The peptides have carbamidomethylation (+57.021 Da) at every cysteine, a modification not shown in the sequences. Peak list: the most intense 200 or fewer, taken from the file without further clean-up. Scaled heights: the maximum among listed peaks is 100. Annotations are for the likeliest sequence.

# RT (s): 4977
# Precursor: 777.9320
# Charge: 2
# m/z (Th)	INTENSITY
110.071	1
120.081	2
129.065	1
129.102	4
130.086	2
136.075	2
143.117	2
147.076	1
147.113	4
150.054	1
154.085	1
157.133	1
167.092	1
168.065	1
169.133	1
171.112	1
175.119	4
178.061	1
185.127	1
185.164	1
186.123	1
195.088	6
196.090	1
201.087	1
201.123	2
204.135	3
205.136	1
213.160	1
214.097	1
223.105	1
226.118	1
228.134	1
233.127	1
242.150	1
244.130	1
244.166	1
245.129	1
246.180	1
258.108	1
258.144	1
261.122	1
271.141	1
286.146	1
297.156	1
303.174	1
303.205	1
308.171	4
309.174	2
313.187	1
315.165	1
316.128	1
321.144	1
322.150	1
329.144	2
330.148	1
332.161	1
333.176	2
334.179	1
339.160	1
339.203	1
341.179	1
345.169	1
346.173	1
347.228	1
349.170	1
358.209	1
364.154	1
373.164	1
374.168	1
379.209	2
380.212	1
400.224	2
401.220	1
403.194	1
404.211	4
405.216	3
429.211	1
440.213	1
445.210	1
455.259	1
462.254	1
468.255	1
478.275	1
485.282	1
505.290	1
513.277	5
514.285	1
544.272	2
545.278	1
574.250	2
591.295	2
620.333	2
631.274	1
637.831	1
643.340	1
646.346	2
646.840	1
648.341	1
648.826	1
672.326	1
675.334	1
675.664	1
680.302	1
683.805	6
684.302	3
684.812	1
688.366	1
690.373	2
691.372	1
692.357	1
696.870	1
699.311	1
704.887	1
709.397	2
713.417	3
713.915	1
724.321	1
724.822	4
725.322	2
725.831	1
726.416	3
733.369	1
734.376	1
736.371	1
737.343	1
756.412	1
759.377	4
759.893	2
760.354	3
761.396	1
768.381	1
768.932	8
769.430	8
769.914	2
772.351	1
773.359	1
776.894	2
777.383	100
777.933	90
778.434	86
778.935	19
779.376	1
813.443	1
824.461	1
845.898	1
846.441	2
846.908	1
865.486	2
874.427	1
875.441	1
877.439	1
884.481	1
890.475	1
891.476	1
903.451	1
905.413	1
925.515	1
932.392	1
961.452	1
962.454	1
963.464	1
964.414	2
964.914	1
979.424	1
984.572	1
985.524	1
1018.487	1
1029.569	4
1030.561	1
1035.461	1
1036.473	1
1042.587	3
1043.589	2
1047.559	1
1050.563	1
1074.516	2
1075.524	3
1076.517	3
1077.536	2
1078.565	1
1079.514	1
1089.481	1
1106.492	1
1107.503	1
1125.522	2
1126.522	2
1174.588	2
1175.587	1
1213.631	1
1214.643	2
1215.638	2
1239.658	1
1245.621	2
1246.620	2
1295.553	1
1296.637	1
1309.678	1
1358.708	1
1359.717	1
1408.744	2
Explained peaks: 777.933 -> p++, 778.434 -> p++ M+1, 778.935 -> p++ M+2, 768.932 -> p-H2O++, 769.430 -> p-H2O++ M+1, 513.277 -> b5, 129.102 -> y1-H2O, 147.113 -> y1, 1042.587 -> y11, 713.417 -> y15++, 646.346 -> b14-H2O++, 865.486 -> b9, 690.373 -> y7, 709.397 -> b7, 1043.589 -> y11 M+1, 130.086 -> y1-NH3, 1408.744 -> b15, 347.228 -> y3, 246.180 -> y2, 713.915 -> y15++ M+1, 514.285 -> b5 M+1, 1050.563 -> b11, 505.290 -> y5, 313.187 -> VGVG internal, 228.134 -> GGI internal, 1309.678 -> b14, 286.146 -> b2, 691.372 -> y7 M+1, 704.887 -> b15++, 646.840 -> b14-NH3++, 485.282 -> a5
Candidate: ERGGIPVGVGQGTTVK - 99%
Formula: C66H115N21O22; Calculated mass: 1553.8526 Da; Precursor error: -2.0 ppm; Bond coverage: 9 of 15; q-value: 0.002; Observed mass: 1553.849 Da; Order not shown by the fragments: G3-I5, P6-V7, G8-V9, G10-Q11, G12-T13

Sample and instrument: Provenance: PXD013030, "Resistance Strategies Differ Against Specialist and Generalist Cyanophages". Cleaved with trypsin. Instrument = Q Exactive; fragmentation = HCD.